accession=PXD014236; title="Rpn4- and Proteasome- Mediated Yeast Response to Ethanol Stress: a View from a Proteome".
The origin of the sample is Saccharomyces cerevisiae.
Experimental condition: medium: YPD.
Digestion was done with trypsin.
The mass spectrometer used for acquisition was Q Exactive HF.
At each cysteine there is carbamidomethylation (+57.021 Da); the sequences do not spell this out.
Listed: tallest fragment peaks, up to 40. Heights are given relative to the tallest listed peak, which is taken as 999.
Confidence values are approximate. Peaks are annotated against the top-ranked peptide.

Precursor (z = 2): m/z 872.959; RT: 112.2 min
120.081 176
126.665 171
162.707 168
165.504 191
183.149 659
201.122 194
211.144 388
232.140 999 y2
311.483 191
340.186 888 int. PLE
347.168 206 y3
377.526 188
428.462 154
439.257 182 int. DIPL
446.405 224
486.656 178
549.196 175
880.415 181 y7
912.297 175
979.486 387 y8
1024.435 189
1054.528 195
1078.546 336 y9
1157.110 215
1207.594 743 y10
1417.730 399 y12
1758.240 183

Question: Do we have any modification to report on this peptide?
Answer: No, none.

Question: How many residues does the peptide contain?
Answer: The peptide has 15 residues.

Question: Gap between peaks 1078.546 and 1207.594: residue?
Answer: The interval measures 129.048 and matches glutamate (E), residue mass 129.043.

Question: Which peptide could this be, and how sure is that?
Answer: VDIPLEVVQYIEDGR (firm, 99%)

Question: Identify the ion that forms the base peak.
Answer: The annotation at m/z 232.140 is y2, which stands for the last 2 residues (GR), charge 1+.

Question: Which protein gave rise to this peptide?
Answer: Mediator of RNA polymerase II transcription subunit 10 (NUT2, Q06213), residues 77 to 91.

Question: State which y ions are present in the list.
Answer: y2, y3, y7, y8, y9, y10 and y12.